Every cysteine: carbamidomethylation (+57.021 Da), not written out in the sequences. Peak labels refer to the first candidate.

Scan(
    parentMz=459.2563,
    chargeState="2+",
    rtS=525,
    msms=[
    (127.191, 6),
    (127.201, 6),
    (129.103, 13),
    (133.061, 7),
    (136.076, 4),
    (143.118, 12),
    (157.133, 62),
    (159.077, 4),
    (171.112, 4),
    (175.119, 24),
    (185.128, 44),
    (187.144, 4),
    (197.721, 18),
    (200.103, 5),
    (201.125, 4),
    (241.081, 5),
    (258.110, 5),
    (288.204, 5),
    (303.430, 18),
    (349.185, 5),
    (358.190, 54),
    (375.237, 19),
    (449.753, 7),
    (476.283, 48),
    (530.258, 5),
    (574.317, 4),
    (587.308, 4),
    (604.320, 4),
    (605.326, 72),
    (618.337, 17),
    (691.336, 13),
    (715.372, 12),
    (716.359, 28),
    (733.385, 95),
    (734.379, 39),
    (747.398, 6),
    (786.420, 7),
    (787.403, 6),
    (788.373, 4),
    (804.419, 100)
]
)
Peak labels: 175.119 y1 | 288.204 y2 | 375.237 y3 | 476.283 y4 | 605.326 y5 | 733.385 y6 | 804.419 y7 | 185.128 b2 | 715.372 y6-H2O | 716.359 y6-NH3 | 358.190 y6-H2O 2+ | 157.133 a2 | 200.103 int(AQ) | 201.125 int(SL) | 258.110 int(QE)
Potential peptides:
#1 IAQETSLR	99%
Elemental formula: C38H68N12O14
Calculated mass: 916.4978 Da
Precursor mass error: +0.3 ppm
Intensity explained: 72%
Bond coverage: 7 of 7
Protein match: RuvB-like helicase (ruvbl2, A0A2B4S569)
Residues: 392-399
Organism: Stylophora pistillata
Observed mass: 916.498 Da
Residues whose order the peaks leave open: none

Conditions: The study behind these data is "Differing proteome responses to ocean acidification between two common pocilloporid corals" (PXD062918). Biological source: Stylophora pistillata. The study asks how two pocilloporid corals, Stylophora pistillata and Pocillopora damicornis, adjust their proteomes to ocean acidification. Colonies were kept for about two months in seawater at control (~480 ppm), moderate (~940 ppm) or high (~2800 ppm) pCO2, and whole-body tissue was analysed by label-free quantitative proteomics with three or more replicates per species and treatment. Recorded for this sample: material: whole body tissue; treatment: seawater pCO2 ~480 ppm (control); time: 62 days; medium: seawater at 28 C; method: Q Exactive HF, label-free. The protease here was trypsin. Fragment ions were generated by HCD.